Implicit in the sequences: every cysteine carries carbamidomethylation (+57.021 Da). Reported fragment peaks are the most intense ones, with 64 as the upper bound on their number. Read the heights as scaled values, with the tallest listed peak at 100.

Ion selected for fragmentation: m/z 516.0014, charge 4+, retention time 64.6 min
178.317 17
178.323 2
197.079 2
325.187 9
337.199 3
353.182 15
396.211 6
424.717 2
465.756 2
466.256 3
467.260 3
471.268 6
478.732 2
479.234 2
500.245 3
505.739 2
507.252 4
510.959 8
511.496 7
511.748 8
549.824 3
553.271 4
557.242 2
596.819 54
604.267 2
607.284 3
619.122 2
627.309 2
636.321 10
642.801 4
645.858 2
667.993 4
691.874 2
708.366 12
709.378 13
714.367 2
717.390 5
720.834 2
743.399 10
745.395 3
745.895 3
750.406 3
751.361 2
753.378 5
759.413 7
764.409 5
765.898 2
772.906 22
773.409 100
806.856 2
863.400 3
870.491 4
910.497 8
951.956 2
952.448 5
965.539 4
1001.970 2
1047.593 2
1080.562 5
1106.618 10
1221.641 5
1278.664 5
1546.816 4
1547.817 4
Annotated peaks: c2 337.199 | b8++ 424.717 | y8++ 478.732 | precursor-H2O++++ 511.496 | precursor-NH3++++ 511.748 | b10++ 553.271 | z5 557.242 | y10++ 607.284 | y11++ 642.801 | z13++ 720.834 | c13++ 753.378 | z15++ 806.856 | z16++ 863.400 | c17++ 952.448
Putative IDs:
- YRLDGTAAQEVFHEPDGR, 90%
Chemical formula: C89H133N27O30
Monoisotopic mass: 2059.9712 Da
Intensity explained: 11%
Backbone bonds with an ion: 8 of 17
Observed mass: 2059.976 Da

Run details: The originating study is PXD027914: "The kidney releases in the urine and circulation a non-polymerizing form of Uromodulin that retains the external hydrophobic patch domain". The sample was digested using trypsin. Acquired with EThcD fragmentation.